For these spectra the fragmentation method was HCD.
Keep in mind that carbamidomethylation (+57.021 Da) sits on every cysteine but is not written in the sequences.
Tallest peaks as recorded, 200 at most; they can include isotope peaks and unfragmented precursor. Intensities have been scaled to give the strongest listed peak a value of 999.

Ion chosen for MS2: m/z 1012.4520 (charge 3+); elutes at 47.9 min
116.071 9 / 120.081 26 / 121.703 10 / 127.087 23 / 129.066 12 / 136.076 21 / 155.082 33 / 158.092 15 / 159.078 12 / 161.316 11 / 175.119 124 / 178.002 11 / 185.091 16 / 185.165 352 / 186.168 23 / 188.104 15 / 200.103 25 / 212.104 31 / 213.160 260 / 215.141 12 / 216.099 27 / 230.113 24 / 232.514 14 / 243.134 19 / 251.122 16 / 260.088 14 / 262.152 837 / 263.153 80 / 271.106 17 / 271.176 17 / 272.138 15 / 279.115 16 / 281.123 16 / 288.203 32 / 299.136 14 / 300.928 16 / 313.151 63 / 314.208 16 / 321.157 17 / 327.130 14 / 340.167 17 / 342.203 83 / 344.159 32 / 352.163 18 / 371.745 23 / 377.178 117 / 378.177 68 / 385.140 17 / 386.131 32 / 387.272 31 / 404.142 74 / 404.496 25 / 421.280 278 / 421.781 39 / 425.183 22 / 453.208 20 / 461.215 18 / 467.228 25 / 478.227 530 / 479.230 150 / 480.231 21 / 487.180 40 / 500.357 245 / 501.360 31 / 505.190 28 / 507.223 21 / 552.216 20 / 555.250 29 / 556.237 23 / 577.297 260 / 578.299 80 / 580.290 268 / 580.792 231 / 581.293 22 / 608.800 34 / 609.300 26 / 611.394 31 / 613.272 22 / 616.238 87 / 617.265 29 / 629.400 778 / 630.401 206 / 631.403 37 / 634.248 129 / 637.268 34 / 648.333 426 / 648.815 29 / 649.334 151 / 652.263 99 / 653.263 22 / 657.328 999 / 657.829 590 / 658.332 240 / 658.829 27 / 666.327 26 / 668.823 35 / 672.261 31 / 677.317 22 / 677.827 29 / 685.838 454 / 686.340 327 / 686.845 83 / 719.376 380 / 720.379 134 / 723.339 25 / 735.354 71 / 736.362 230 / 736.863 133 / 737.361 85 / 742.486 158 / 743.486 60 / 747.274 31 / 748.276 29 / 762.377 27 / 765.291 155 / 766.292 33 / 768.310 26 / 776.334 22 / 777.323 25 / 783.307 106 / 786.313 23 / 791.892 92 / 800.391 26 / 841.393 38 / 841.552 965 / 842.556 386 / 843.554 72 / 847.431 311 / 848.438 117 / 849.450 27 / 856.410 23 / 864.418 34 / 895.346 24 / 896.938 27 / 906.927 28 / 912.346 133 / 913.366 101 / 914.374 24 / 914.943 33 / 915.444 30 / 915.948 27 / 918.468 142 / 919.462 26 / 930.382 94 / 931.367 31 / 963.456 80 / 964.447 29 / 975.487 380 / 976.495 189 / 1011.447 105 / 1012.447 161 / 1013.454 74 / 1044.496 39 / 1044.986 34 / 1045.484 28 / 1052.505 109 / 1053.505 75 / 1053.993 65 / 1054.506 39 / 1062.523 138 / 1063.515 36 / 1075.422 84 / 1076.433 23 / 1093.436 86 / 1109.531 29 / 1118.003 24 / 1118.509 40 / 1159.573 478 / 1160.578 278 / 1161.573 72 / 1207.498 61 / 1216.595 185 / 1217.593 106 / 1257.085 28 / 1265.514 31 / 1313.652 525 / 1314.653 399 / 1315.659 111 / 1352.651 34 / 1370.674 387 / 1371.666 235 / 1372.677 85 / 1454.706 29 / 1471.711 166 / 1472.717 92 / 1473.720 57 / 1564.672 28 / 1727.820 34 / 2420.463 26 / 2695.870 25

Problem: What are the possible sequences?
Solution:
1) GSGSDTFMFYNTGAQTGPGPSGAQAAVTDSR - firm

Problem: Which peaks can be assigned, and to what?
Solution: 657.328 (y14++); 262.152 (y2); 657.829 (y14++ 13C); 478.227 (y4); 1313.652 (y14); 1159.573 (y12); 685.838 (y15++); 648.333 (y6); 1314.653 (y14 13C); 1370.674 (y15); 975.487 (y10); 719.376 (y7); 686.340 (y15++ 13C); 847.431 (y8); 1160.578 (y12 13C); 580.290 (y12++); 577.297 (y5); 658.332 (y14++ 13C2); 1371.666 (y15 13C); 580.792 (y12++ 13C); 736.362 (y16++); 976.495 (y10 13C); 1216.595 (y13); 1471.711 (y16); 765.291 (b8-H2O); 649.334 (y6 13C); 479.230 (y4 13C); 918.468 (y9); 1062.523 (y11); 720.379 (y7 13C); 736.863 (y16++ 13C); 634.248 (b7-H2O); 175.119 (y1); 848.438 (y8 13C); 377.178 (y3); 1315.659 (y14 13C2); 783.307 (b8); 1217.593 (y13 13C); 652.263 (b7); 1472.717 (y16 13C); 1093.436 (b10); 737.361 (y16++ 13C2); 1372.677 (y15 13C2); 1075.422 (b10-H2O); 686.845 (y15++ 13C2); 578.299 (y5 13C); 263.153 (y2 13C); 963.456 (y21-NH3++); 404.142 (b5); 1161.573 (y12 13C2); 313.151 (int TGPG); 1473.720 (y16 13C2); 487.180 (b6-H2O); 1118.509 (y23-NH3++); 864.418 (y19++); 1352.651 (y15-H2O); 1727.820 (y19); 608.800 (y13++); 914.943 (y20++); 766.292 (b8-H2O 13C); 155.082 (int GP); 344.159 (int NTGA); 386.131 (b5-H2O); 212.104 (int GPG); 915.444 (y20++ 13C); 648.815 (y14-NH3++); 1454.706 (y16-NH3); 505.190 (b6); 1257.085 (y25-H2O++); 915.948 (y20++ 13C2); 658.829 (y14++ 13C3); 216.099 (int NT); 800.391 (y17++); 120.081 (imm. F); 609.300 (y13++ 13C); 467.228 (int PGPSGA); 200.103 (int AQ); 230.113 (int QT); 1076.433 (b10-H2O 13C); 127.087 (int GP-CO); 581.293 (y12++ 13C2); 425.183 (int FYN); 677.317 (y15-NH3++); 653.263 (b7 13C); 136.076 (imm. Y); 480.231 (y4 13C2); 271.106 (b4-H2O); 279.115 (int FM); 251.122 (int FM-CO); 185.091 (int PS); 188.104 (int NT-CO); 158.092 (y1-NH3); 299.136 (int GPSG); 260.088 (int GSD); 129.066 (int GA); 159.078 (int TG)

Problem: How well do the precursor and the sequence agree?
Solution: The deviation from the calculated m/z of 1012.4527 is -0.7 ppm.